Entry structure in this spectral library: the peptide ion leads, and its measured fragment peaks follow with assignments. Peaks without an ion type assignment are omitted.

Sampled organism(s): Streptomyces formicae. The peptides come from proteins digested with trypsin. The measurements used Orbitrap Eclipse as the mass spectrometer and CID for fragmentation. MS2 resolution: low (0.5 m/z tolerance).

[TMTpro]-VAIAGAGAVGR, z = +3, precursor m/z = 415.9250
232.10	13	y(2)
294.15	14	y(7)(2+)
313.16	9	y(3)-H2O
329.65	25	y(8)(2+)
331.16	22	y(3)
358.73	65	b(5)(2+)
394.23	98	b(6)(2+)
402.25	21	y(4)
409.97	16	precursor-H2O(3+)
422.73	14	b(7)(2+)
459.23	100	y(5)
460.22	14	y(5)+i
507.82	23	b(9)(2+)
530.28	8	y(6)
587.28	26	y(7)
588.40	30	b(3)
631.43	40	a(4)
659.45	12	b(4)
716.50	15	b(5)
ID confidence: 99%

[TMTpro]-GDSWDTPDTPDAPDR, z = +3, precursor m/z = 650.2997
335.62	14	y(6)(2+)
387.16	42	y(3)
433.19	18	b(5)(2+)
458.22	19	y(4)
492.20	100	y(9)(2+)
523.28	13	b(7)-H2O(2+)
542.67	26	y(10)(2+)
564.22	12	b(3)
591.29	20	y(11)-H2O(2+)
631.24	28	b(9)-H2O(2+)
640.24	38	b(9)(2+)
670.35	58	y(6)
671.36	18	y(6)+i
750.36	17	b(4)
771.31	11	y(7)
772.84	20	b(12)-H2O(2+)
781.84	27	b(12)(2+)
865.42	33	b(5)
886.41	14	y(8)
965.42	14	y(9)-H2O
966.43	89	b(6)
967.44	29	b(6)+i
983.42	47	y(9)
984.27	10	y(9)+i
1279.62	12	b(9)
ID confidence: 99%